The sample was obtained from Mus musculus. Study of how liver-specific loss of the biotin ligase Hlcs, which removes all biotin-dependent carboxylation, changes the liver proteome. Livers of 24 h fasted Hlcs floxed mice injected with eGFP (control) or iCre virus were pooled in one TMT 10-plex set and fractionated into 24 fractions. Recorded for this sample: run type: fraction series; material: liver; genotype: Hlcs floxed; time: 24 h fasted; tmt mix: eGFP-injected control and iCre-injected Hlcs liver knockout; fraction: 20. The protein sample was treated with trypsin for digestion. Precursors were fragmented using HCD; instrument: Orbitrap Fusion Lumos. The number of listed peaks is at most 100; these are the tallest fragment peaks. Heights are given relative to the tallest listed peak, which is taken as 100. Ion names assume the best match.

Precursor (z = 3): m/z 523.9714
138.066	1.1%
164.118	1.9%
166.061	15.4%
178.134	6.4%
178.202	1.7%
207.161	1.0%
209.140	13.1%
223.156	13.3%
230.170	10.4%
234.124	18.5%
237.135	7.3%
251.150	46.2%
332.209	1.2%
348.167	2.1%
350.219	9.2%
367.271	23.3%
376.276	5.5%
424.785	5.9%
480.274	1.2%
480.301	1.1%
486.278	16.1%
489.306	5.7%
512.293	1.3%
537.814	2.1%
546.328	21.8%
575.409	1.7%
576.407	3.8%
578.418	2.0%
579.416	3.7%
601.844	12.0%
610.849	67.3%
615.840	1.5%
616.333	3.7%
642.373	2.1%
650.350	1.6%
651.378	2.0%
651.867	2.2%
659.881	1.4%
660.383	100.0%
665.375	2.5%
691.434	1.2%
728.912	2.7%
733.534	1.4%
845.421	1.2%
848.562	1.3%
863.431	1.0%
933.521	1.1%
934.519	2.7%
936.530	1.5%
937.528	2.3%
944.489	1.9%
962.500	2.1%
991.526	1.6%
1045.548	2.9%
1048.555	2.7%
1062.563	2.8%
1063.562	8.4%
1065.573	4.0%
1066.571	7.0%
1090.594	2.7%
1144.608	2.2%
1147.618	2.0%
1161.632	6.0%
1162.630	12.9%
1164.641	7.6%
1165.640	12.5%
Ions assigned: y1 +K(tmt) = 376.276, y2 +K(tmt) = 733.534, y2(2+) = 367.271, y3 +D = 848.562, y3(2+) = 424.785, y4(2+) +E = 489.306, y5(2+) +N = 546.328, y6(2+) +E = 610.849, y7(2+) +V = 660.383, y8(2+) +H = 728.912, y8(3+) = 486.278, b2 +LH = 251.150, b3 +V = 350.219, y4-H2O(2+) = 480.301, y5-NH3(2+) = 537.814, y6-H2O(2+) = 601.844, y7-H2O(2+) = 651.378, y7-NH3(2+) = 651.867, b3-H2O = 332.209, a2 = 223.156, internal-HV-CO = 209.140, internal-HV = 237.135, cleaved tag = 230.170
Peptide candidates:
1) LHVENEDK(tmt)K(tmt) [99%]
Elemental formula: C63[13C]8H118N16[15N]2O21
Precursor mass error: -0.3 ppm
Share of listed intensity explained: 69%
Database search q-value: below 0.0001
From protein: Coatomer subunit delta (Arcn1, Q5XJY5)
Protein positions: 315-323
Taxon: Mus musculus
Measured neutral mass: 1568.892 Da